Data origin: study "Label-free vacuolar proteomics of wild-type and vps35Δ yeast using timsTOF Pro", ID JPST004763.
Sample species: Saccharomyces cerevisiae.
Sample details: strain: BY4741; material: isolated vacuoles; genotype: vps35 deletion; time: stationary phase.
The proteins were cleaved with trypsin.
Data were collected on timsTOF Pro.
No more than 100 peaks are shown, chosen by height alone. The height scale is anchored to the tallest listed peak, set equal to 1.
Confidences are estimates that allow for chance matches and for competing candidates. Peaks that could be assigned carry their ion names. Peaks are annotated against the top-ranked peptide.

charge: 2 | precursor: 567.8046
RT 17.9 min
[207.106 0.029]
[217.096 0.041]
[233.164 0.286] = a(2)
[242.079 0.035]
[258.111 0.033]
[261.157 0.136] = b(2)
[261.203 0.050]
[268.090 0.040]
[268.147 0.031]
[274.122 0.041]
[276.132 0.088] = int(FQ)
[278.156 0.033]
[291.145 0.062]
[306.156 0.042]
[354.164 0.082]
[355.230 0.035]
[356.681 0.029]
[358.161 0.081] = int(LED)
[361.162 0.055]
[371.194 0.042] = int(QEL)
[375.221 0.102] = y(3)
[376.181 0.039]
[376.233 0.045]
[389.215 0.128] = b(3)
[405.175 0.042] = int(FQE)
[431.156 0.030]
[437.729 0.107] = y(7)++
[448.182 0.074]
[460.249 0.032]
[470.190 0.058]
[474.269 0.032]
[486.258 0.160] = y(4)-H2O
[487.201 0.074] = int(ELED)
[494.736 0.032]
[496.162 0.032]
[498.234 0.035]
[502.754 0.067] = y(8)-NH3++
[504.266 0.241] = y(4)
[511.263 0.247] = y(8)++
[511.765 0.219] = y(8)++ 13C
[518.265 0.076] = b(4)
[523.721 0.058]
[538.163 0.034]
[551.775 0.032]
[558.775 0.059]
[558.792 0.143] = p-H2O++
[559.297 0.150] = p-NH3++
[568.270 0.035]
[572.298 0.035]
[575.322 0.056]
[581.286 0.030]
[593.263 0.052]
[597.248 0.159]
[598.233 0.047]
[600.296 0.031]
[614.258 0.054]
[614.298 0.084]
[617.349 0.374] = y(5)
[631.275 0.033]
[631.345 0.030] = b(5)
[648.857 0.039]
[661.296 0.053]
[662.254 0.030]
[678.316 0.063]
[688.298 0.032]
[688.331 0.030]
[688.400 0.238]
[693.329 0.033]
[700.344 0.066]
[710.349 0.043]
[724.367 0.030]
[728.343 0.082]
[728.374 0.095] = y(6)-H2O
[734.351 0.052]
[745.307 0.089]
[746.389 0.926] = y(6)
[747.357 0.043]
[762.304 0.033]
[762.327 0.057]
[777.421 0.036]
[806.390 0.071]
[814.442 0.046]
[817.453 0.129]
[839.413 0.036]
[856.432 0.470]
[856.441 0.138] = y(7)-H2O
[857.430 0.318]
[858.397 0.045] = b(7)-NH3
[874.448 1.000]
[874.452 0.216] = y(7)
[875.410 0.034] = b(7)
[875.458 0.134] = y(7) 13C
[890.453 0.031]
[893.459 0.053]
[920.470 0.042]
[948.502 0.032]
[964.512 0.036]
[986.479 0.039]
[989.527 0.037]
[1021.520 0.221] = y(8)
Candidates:
1. LFQELEDIK (prob. 99%)
Modifications: none
Formula: C52H83N11O17
Share of listed intensity explained: 47%
Backbone bonds with an ion: 7 of 8
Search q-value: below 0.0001
Protein: Protein DOP1 (DOP1, Q03921)
Residues: 468-476
Measured neutral mass: 1133.595 Da
Residues the ladder does not order: I8-K9